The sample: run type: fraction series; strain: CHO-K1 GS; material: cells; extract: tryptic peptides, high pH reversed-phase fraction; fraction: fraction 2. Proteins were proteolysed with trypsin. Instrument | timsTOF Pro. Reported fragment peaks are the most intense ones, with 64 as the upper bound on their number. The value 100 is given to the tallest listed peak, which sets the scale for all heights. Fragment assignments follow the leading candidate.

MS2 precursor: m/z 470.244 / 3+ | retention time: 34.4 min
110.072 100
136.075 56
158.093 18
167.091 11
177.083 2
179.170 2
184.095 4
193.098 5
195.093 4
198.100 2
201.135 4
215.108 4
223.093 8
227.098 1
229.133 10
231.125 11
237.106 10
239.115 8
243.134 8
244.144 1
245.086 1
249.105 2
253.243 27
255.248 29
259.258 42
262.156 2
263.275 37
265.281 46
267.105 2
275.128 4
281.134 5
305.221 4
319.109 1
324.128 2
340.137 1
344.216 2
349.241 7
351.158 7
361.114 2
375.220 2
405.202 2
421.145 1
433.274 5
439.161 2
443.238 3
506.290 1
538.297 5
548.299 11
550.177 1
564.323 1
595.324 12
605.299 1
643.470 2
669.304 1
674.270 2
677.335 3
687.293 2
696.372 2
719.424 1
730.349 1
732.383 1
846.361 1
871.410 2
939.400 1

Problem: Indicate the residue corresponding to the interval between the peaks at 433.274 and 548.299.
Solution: Gap of 115.025 observed, consistent with residue mass 115.027 for aspartate (D).

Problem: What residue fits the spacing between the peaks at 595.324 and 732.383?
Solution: The match is histidine (H): gap 137.059, residue mass 137.059.

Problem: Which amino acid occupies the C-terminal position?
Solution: R, arginine.

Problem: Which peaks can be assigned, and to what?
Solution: {"262.156": "y(2) +SR", "538.297": "y(4) +YI", "595.324": "y(5) +G", "732.383": "y(6) +H", "433.274": "b(1) +[+304.2071]-Q", "548.299": "b(2) +D", "677.335": "b(3) +E", "871.410": "b(5) +HG", "158.093": "y(1)-NH3", "244.144": "y(2)-H2O", "324.128": "internal EHG", "110.072": "imm H", "136.075": "imm Y"}

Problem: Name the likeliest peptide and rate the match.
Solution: [+304.2071]-QDEHGYISR
Probability correct: 0.99

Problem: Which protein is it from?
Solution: Heat shock protein beta-1 (Hspb1, A0A8C2QII0), residues 136 to 144 (not unique: other genes encoding it, 2).